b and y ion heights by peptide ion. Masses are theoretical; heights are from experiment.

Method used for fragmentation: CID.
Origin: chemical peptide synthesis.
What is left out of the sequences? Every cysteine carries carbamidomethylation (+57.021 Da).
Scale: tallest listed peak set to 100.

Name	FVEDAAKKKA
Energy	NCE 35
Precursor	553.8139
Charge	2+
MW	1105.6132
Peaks
218.150 [5][y2+] 247.144 [9][b2+] 346.245 [6][y3+] 366.224 [1][y7++] 376.187 [4][b3+] 381.195 [1][b7++] 430.745 [14][y8++] 445.243 [2][b8++]
474.340 [12][y4+] 480.280 [9][y9++] 491.214 [6][b4+] 509.290 [100][b9++] 545.377 [27][y5+] 616.414 [15][y6+] 633.288 [5][b6+] 731.441 [14][y7+]
761.383 [4][b7+] 860.484 [28][y8+] 889.478 [15][b8+]

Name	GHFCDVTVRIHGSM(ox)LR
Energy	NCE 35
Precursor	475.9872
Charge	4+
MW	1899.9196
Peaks
175.119 [3][y1+] 195.088 [13][b2+] 261.639 [1][y4++] 288.203 [2][y2+] 290.150 [3][y5++] 309.110 [2][b5++] 329.184 [1][y8+++] 342.156 [5][b3+]
358.679 [9][y6++] 362.206 [5][y9+++] 395.866 [11][b10+++] 409.169 [4][b7++] 415.221 [2][y7++] 428.912 [67][y11+++] 435.238 [5][y3+] 441.552 [7][b11+++]
458.703 [26][b8++] 460.559 [61][b12+++] 467.254 [100][y12+++] 489.570 [2][b13+++] 493.272 [5][y8++] 502.187 [3][b4+] 520.598 [12][y13+++] 536.753 [2][b9++]
542.806 [22][y9++] 569.620 [76][y14+++] 576.277 [4][b15+++] 579.292 [9][y5+] 593.330 [73][y10++] 615.307 [1][y15+++] 617.214 [34][b5+] 642.864 [7][y11++]
661.825 [7][b11++] 690.336 [3][b12++] 700.377 [16][y12++] 716.282 [6][b6+] 780.393 [4][y13++]

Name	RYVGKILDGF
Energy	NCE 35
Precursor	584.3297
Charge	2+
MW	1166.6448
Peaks
166.086 [2][y1+] 223.108 [8][y2+] 302.682 [2][b5++] 320.172 [12][b2+] 338.135 [6][y3+] 359.224 [10][b6++] 415.766 [23][b7++] 419.240 [19][b3+]
424.747 [2][y8++] 451.219 [9][y4+] 473.279 [100][b8++] 476.262 [7][b4+] 501.790 [12][b9++] 564.303 [7][y5+] 604.357 [38][b5+] 692.398 [2][y6+]
717.441 [47][b6+] 749.419 [5][y7+] 830.525 [44][b7+] 848.488 [2][y8+] 945.552 [5][b8+] 1002.573 [2][b9+] 1011.551 [5][y9+]

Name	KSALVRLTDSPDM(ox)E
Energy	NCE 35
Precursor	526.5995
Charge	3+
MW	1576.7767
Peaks
295.096 [5][y2+] 328.216 [2][b6++] 435.282 [3][b8++] 492.795 [4][b9++] 499.324 [100][b5+] 507.176 [7][y4+] 536.311 [39][b10++] 584.838 [2][b11++]
594.208 [3][y5+] 642.351 [31][b12++] 715.869 [73][b13++] 725.348 [2][y13++]

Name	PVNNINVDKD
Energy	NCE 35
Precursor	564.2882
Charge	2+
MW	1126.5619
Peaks
197.128 [14][b2+] 262.140 [23][y2+] 311.171 [11][b3+] 352.185 [4][y6++] 377.167 [25][y3+] 409.206 [2][y7++] 425.214 [16][b4+] 466.228 [5][y8++]
476.235 [18][y4+] 497.769 [12][b9++] 515.762 [12][y9++] 538.298 [43][b5+] 590.278 [39][y5+] 652.341 [12][b6+] 703.362 [16][y6+] 751.410 [29][b7+]
817.405 [20][y7+] 866.437 [54][b8+] 931.448 [100][y8+] 994.532 [2][b9+] 1030.516 [11][y9+]